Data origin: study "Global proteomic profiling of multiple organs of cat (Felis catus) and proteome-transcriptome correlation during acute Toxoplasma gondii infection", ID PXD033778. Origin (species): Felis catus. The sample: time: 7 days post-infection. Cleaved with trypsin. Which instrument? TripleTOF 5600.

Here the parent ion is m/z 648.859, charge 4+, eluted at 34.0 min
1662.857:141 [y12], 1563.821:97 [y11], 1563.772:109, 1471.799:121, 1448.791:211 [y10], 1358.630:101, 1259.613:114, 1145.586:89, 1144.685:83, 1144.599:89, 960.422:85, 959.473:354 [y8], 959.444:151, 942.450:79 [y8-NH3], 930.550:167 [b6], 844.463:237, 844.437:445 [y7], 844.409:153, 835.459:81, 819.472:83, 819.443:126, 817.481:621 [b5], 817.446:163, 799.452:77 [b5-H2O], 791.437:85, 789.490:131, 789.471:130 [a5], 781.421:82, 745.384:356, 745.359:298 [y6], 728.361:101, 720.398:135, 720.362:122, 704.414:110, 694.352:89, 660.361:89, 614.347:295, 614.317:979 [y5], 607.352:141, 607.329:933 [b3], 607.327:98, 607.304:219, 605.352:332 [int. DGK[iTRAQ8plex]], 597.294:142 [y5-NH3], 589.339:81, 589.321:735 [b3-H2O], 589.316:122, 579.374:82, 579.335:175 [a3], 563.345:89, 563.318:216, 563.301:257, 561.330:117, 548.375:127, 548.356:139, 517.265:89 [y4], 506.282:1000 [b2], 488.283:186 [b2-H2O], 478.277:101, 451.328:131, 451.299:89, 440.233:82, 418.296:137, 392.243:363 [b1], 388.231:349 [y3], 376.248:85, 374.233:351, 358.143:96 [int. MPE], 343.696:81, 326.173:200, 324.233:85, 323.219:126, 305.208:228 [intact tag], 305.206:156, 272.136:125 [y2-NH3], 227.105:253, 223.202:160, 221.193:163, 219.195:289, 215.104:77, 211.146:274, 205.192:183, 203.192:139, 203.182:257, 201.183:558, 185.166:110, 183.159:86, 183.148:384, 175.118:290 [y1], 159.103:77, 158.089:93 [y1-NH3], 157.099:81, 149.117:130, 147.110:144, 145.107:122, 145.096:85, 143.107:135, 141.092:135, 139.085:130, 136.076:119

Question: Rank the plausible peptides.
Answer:
1) [iTRAQ8plex]-SNTPILVDGK[iTRAQ8plex]DVMPEVNR: very strong, 99%

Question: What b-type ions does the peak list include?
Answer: b1, b2, b3, b5 and b6.

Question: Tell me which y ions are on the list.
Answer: y1, y3, y4, y5, y6, y7, y8, y10, y11 and y12.

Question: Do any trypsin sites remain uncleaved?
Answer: 1, after K10.